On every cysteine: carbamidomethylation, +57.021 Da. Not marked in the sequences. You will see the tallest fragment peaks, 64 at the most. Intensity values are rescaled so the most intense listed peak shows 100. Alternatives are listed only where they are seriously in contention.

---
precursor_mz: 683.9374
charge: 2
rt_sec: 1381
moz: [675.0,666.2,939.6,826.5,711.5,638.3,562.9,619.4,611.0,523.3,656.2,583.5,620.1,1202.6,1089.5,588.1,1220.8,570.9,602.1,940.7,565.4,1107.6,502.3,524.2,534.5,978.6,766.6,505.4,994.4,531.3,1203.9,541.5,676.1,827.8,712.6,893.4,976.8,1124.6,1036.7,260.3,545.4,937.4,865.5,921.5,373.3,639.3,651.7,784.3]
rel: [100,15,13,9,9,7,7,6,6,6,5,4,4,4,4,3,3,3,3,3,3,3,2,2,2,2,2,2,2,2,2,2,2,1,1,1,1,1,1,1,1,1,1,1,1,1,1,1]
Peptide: ELGKIDKPILLK (0.99)
Modified residues: none
Monoisotopic mass: 1365.8595 Da
Error: +0.5 ppm
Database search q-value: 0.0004
Protein match: 3-deoxy-7-phosphoheptulonate synthase (aroF, A0A1F2PIE3)
Position in protein: 195-206
Order not shown by the fragments: P8-K12
Annotated peaks: 675.0 precursor-H2O++; 939.6 y8+; 826.5 y7+; 711.5 y6+; 638.3 b6-H2O+; 562.9 y10++; 619.4 y11++; 523.3 b5-H2O+; 656.2 b6+; 583.5 y5+; 1202.6 b11-H2O+; 940.7 y8+ isotope; 565.4 y5-H2O+; 534.5 y9++; 712.6 y6+ isotope

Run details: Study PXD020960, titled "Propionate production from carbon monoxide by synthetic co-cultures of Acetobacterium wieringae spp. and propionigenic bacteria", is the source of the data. The study's record names Acetobacterium wieringae and Anaerotignum neopropionicum DSM 3847. Experimental condition: strain: Acetobacterium wieringae strain JM + Anaerotignum neopropionicum DSM 3847; material: cell pellet; treatment: carbon monoxide with 20 mM acetate; medium: basal medium with 1 mM formate, 0.1 g/L yeast extract, 20 mM acetate, CO/N2/CO2 (50:30:20) headspace; time: day 4; extract: SDS lysate, in-gel trypsin digest; fraction: gel slice 2. The protease used was trypsin. MS2 spectra: CID, acquired on LTQ Orbitrap. Fragment m/z values are accurate only to about 0.5.